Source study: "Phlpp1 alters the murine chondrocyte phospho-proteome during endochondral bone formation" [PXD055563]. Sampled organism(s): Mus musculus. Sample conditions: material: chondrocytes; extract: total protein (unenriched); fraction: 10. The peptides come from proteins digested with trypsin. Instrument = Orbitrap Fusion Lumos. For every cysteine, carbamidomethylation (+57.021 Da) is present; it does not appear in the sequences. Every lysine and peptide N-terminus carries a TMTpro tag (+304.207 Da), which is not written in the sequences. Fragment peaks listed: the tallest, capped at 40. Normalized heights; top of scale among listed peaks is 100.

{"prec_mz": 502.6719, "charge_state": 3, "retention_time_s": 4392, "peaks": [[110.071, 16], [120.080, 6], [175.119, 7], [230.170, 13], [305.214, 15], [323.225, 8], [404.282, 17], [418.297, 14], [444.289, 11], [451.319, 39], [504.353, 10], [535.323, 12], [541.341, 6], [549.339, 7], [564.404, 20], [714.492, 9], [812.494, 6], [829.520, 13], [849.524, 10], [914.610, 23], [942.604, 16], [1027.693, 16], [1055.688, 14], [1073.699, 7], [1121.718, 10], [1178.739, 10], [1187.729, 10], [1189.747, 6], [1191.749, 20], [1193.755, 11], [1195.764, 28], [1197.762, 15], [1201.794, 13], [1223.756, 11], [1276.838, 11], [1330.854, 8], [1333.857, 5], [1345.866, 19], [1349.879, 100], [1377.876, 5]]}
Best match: RPLASIIK (good)
PTMs: only the fixed ones | Formula: C57[13C]14H126N14[15N]4O16 | Calculated mass: 1504.9950 Da | Precursor error: -0.8 ppm | Protein match: Engulfment and cell motility protein 2 (Elmo2, Q8BHL5) | Observed mass: 1504.994 Da | Order not fixed by the main ion series: R1-S5
Annotation:
cleaved tag	305.214
y_1	451.319
b_2-NH3	541.341
y_2	564.404
b_5-NH3	812.494
b_5	829.520
a_6	914.610
b_6	942.604
a_7	1027.693
b_7	1055.688